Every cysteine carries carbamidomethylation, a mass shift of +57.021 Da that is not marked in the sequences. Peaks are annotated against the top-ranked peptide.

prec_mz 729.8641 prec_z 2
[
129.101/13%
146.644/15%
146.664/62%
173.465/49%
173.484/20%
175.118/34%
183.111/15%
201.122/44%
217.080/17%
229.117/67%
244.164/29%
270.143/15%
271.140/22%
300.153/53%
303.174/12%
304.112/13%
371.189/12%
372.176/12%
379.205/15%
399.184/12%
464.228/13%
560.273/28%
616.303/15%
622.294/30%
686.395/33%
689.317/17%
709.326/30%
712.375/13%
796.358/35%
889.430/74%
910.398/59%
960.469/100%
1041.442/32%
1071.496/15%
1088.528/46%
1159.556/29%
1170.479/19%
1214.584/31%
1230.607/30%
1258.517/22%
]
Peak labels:
960.47 y8
889.43 y7
229.12 b2
300.15 b3
1088.53 y9
201.12 a2
175.12 y1
1230.61 y11
1159.56 y10
560.27 y4
271.14 internal AAQ
689.32 y5
1071.50 y9-NH3
303.17 y2
371.19 b4
Plausible peptides: {"VEAAQASLEQEQR": 0.99}
PTMs: none | Elemental formula: C59H99N19O24 | Calculated mass: 1457.7110 Da | Matched intensity: 49% | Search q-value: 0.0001 | Species: Labeo rohita | Order not shown by the fragments: V1-E2, S7-L8, Q10-E11
Probably mixed in: LSSEMNSSSASMAR (2+), giving y4 464.23, y6 622.29, y7 709.33, y8 796.36, y9 910.40, y10 1041.44, y11 1170.48

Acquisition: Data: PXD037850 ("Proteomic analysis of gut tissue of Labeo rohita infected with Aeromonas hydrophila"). Sample origin: Labeo rohita. Experimental condition: material: intestine tissue; treatment: vehicle (PBS injection); time: 48 hours post infection. The digestion used trypsin. How were the spectra acquired? On Orbitrap Fusion, using HCD.